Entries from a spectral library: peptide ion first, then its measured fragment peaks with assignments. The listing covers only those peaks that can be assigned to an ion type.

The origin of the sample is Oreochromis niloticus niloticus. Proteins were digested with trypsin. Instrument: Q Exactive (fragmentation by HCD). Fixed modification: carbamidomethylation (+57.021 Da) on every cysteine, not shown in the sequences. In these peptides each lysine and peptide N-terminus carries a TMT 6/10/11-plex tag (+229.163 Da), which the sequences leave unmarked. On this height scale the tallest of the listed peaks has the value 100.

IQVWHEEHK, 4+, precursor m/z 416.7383
101.071 (7) imm. Q; 102.055 (4) imm. E; 110.071 (100) imm. H; 159.092 (76) imm. W; 230.170 (66) intact tag;
239.113 (8) internal HE-CO; 249.098 (7) internal HE-H2O; 257.171 (10) y2^2; 267.108 (16) internal HE; 312.687 (3) y3-H2O^2;
315.259 (15) a1; 324.145 (11) internal WH; 343.254 (35) b1; 376.275 (37) y1; 377.208 (5) y4-H2O^2;
378.141 (8) internal HEE-H2O; 386.212 (3) y4^2; 396.151 (4) internal HEE; 443.318 (7) a2; 447.263 (3) b5^2;
453.188 (3) internal WHE; 454.743 (20) y5^2; 471.313 (46) b2; 513.334 (14) y2; 539.270 (4) y6-NH3^2;
542.386 (6) a3; 547.783 (4) y6^2; 570.381 (13) b3; 624.367 (4) y3-H2O; 642.377 (10) y3;
756.462 (3) b4; 771.420 (11) y4
Confidence: 99%

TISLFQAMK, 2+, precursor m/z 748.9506
101.071 (4) imm. Q; 120.081 (16) imm. F; 201.123 (3) internal IS; 230.170 (100) intact tag; 303.223 (11) a1;
331.217 (30) b1; 376.275 (40) y1; 416.306 (7) a2; 444.302 (17) b2; 503.340 (3) a3;
507.316 (14) y2; 513.323 (4) b3-H2O; 531.334 (25) b3; 578.353 (14) y3; 616.424 (6) a4;
626.408 (5) b4-H2O; 644.418 (15) b4; 689.386 (4) y4-NH3; 706.412 (10) y4; 739.943 (5) precursor-H2O^2;
740.441 (5) precursor-NH3^2; 791.486 (11) b5; 853.479 (16) y5; 919.544 (12) b6; 966.562 (7) y6;
990.581 (11) b7; 1053.595 (11) y7; 1121.621 (4) b8; 1166.682 (5) y8
Confidence: 99%

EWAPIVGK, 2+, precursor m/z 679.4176
230.170 (100) intact tag; 331.219 (16) a1; 359.213 (48) b1; 376.276 (34) y1; 433.298 (28) y2;
517.299 (10) a2; 532.367 (21) y3; 545.293 (36) b2; 588.337 (10) a3; 616.331 (39) b3;
645.452 (4) y4; 742.504 (52) y5; 813.541 (13) y6; 826.468 (7) b5; 925.534 (6) b6;
999.621 (9) y7
Confidence: 99%

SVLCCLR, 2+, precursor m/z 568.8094
112.087 (12) imm. R-NH3; 133.043 (21) imm. C(cam); 158.092 (18) y1-NH3; 175.119 (53) y1; 230.170 (100) intact tag;
271.176 (4) y2-NH3; 288.203 (5) y2; 289.207 (6) a1; 317.202 (10) b1; 388.275 (4) a2;
416.270 (15) b2; 431.206 (4) y3-NH3; 529.354 (16) b3; 661.389 (9) a4; 689.385 (10) b4;
721.347 (5) y5; 820.416 (6) y6; 821.421 (7) a5; 849.416 (6) b5
Confidence: 99%

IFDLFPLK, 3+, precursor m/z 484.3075
120.081 (100) imm. F; 183.149 (11) internal PL-CO; 211.144 (2) internal PL; 230.170 (16) intact tag; 293.709 (10) y3^2;
315.259 (5) a1; 343.254 (9) b1; 376.275 (30) y1; 462.327 (1) a2; 489.359 (23) y2;
490.322 (5) b2; 586.412 (27) y3; 605.349 (61) b3; 690.439 (3) a4; 718.433 (16) b4;
837.507 (2) a5; 865.500 (2) b5
Confidence: 99%

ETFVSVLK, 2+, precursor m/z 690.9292
102.055 (3) imm. E; 120.081 (7) imm. F; 230.171 (100) intact tag; 249.124 (3) internal TF; 331.218 (16) a1;
359.214 (28) b1; 376.276 (55) y1; 432.266 (4) a2; 460.262 (17) b2; 489.361 (29) y2;
579.335 (6) a3; 588.430 (8) y3; 607.331 (23) b3; 675.463 (29) y4; 678.406 (4) a4;
681.925 (9) precursor-H2O^2; 706.399 (18) b4; 774.531 (13) y5; 775.419 (5) b5-H2O; 793.432 (16) b5;
864.502 (4) a6; 874.490 (8) b6-H2O; 892.497 (13) b6; 921.600 (6) y6; 1005.583 (10) b7;
1022.652 (9) y7
Confidence: 99%